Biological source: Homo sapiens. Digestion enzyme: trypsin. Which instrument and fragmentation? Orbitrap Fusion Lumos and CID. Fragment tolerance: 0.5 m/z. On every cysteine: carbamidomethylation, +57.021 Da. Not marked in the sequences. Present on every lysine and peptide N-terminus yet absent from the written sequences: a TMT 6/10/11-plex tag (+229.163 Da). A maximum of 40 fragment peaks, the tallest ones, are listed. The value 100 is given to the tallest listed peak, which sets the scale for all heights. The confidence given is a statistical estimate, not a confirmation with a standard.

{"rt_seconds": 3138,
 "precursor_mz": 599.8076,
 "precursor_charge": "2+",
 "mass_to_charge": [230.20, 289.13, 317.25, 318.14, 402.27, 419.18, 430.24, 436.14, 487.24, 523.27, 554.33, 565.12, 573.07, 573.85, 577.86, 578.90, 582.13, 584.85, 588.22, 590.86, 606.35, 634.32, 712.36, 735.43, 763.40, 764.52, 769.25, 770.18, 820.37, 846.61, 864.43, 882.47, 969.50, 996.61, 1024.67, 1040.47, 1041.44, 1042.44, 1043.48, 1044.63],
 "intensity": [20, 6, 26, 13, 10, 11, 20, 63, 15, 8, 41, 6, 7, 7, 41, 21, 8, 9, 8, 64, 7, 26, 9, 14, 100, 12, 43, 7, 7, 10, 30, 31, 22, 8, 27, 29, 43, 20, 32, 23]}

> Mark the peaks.
289.13 = a1+, 317.25 = b1+, 402.27 = a2+, 419.18 = y3-NH3+, 430.24 = b2+, 436.14 = y3+, 487.24 = b3+, 565.12 = y4+, 590.86 = prec-H2O++, 606.35 = a4+, 634.32 = b4+, 712.36 = y5+, 735.43 = a5+, 763.40 = b5+, 764.52 = b5+ isotope, 769.25 = y6+, 770.18 = y6+ isotope, 864.43 = b6+, 882.47 = y7+, 996.61 = a7+

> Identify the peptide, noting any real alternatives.
SIGFETCR, 0.99

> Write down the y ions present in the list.
y3, y4, y5, y6 and y7.

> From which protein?
CD44 antigen (CD44, P16070), residues 71 to 78.

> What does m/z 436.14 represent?
Assignment for m/z 436.14: y3+, i.e. the last 3 residues (TCR), charge 1+.